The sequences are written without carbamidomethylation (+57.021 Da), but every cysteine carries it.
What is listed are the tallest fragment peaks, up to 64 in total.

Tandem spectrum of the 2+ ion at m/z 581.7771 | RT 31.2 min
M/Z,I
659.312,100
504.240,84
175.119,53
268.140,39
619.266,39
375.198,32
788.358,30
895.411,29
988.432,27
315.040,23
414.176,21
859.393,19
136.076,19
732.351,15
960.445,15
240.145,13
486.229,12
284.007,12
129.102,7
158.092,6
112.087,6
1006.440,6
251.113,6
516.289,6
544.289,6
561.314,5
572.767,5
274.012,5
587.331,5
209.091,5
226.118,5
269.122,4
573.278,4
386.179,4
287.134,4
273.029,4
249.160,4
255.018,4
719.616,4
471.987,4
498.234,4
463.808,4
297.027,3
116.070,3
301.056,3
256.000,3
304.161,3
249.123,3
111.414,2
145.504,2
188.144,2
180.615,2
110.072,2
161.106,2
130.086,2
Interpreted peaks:
- Imm-R-NH3, 112.087
- Imm-Y, 136.076
- y1-NH3, 158.092
- y1, 175.119
- a2, 240.145
- b2-NH3, 251.113
- b2, 268.140
- y2-NH3, 287.134
- y2, 304.161
- y3, 375.198
- b3-NH3, 414.176
- y4-H2O, 486.229
- y4, 504.240
- a4, 516.289
- b4, 544.289
- p-H2O^2, 572.767
- y5, 619.266
- b5, 659.312
- y6, 732.351
- b6, 788.358
- b7, 859.393
- y7, 895.411
- a8, 960.445
- b8, 988.432
Match: (pyro)-QRYLDEAER [99%]
Modifications: cyclisation to pyroglutamate on the N-terminus; Chemical formula: C49H75N15O18; Error: -1.6 ppm; Explained intensity: 80%; Backbone bonds with an ion: 7 of 8; Organism: Homo sapiens; Precursor neutral mass: 1161.540 Da

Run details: The sample was obtained from Homo sapiens. The protein sample was treated with trypsin for digestion. Fragmentation: HCD.